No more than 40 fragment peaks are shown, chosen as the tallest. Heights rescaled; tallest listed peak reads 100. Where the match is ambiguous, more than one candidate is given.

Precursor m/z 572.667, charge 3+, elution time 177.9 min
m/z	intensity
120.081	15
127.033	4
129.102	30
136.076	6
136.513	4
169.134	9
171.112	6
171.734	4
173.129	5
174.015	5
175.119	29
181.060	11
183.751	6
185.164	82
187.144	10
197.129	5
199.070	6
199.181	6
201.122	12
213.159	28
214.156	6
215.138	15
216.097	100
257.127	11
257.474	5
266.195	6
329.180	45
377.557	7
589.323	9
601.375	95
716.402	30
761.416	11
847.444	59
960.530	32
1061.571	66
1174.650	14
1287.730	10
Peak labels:
171.112 → internal GL
175.119 → y1
185.164 → a2
187.144 → internal LT-CO
197.129 → internal LT-H2O
213.159 → b2
215.138 → internal LT
216.097 → internal SQ
329.180 → internal SQL
601.375 → y5
716.402 → y6
847.444 → y7
960.530 → y8
1061.571 → y9
1174.650 → y10
1287.730 → y11
First choice: IVSQLLTLMDGLKQR with an M+1 precursor, highly likely, 90%
Modifications: none
Molecular formula: C75H135N21O22S
Monoisotopic mass: 1713.9811 Da
Cleavages seen: 9 of 14
Protein: Transitional endoplasmic reticulum ATPase (VCP, P55072)
Position in protein: 324-338
Organism: Homo sapiens
Residues the ladder does not order: I1-V2, S3-Q4, G11-Q14

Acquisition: Source organism: Homo sapiens. The sample: material: colon mucosa biopsy; clinical group: rheumatoid arthritis, gastrointestinal healthy; method: label-free LC-MS/MS, Q Exactive Plus, positive DDA. The proteins were cleaved with trypsin. Acquired with HCD fragmentation.